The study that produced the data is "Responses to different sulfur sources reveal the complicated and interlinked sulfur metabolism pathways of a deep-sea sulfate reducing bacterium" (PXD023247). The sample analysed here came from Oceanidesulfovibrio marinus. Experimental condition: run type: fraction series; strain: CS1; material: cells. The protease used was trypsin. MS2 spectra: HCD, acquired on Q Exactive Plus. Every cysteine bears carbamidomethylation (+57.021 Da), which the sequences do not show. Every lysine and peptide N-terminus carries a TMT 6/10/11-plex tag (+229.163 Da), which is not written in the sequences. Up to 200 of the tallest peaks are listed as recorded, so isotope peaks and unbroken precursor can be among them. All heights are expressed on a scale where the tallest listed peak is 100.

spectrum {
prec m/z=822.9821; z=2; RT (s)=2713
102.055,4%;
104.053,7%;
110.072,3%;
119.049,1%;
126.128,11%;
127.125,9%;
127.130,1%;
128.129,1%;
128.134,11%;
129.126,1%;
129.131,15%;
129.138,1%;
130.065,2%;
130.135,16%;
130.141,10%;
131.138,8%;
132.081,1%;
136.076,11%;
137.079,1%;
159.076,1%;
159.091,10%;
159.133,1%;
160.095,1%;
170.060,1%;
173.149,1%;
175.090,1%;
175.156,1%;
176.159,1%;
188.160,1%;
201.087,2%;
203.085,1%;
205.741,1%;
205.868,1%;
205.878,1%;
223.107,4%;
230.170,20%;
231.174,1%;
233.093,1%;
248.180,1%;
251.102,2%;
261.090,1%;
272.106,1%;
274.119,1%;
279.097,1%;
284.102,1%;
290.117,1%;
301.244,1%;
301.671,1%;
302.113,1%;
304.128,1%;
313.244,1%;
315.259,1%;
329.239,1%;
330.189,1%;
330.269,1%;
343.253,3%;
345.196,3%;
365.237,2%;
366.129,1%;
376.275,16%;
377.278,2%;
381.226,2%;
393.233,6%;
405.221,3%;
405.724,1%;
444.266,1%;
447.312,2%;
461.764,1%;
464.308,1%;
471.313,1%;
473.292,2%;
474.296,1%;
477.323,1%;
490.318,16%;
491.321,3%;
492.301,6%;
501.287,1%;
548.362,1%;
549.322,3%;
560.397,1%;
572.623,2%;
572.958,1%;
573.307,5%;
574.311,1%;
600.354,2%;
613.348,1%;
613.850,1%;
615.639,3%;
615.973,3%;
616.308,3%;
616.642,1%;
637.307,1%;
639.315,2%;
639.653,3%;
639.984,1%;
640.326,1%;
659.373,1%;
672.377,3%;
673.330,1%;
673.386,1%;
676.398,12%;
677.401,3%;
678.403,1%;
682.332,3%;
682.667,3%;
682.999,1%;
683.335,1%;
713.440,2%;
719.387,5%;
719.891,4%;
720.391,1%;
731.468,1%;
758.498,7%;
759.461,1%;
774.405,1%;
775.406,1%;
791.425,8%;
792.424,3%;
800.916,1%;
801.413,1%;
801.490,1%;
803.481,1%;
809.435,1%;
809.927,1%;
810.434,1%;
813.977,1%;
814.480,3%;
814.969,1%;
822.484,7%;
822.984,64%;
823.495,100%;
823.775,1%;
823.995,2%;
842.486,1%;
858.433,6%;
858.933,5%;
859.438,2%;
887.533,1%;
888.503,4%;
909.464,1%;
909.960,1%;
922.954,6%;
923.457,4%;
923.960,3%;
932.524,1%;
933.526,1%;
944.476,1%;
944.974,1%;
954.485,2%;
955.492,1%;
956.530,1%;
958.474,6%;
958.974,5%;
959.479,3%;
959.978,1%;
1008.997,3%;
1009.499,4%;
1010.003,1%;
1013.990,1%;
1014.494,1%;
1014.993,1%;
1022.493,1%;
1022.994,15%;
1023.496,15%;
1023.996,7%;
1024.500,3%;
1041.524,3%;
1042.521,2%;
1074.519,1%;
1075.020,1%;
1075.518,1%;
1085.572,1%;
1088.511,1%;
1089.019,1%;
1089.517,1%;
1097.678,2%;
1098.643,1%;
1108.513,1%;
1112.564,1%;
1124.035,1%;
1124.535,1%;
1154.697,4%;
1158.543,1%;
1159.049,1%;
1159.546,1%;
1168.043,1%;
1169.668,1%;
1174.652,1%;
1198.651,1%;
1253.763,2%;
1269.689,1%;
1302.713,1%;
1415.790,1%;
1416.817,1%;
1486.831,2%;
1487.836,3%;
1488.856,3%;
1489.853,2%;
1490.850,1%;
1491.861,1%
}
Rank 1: LQEIENELAK (highly likely)
Chemical formula: C67[13C]8H127N15[15N]2O23
Monoisotopic mass: 1643.9500 Da
Mass error: -0.2 ppm
Matched intensity: 31%
Backbone bonds with an ion: 9 of 9
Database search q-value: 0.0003
Source protein: Peptide chain release factor 2 (prfB, A0A6P1ZCF1)
Position in protein: 34-43
Species: Oceanidesulfovibrio marinus
Precursor neutral mass: 1643.950 Da
Stretches of unproven order: none
Interpreted peaks:
ion	m/z
prec++	822.984
intact tag	230.170
y1	376.275
reporter ion	130.135
reporter ion	129.131
reporter ion	126.128
reporter ion	128.134
reporter ion	130.141
reporter ion	127.125
reporter ion	131.138
imm. E	102.055
b1	343.253
b3	600.354
y2	447.312
y1 isotope	377.278
b4	713.440
b7	1085.572
a1	315.259
b2	471.313
reporter ion	129.138
y6	932.524
y3	560.397
y5	803.481
prec-H2O++	813.977
intact tag isotope	231.174
y8	1174.652
b9	1269.689
b8	1198.651
reporter ion	127.130
y6 isotope	933.526
b5	842.486
reporter ion	128.129
y9	1302.713
reporter ion	129.126
b6	956.530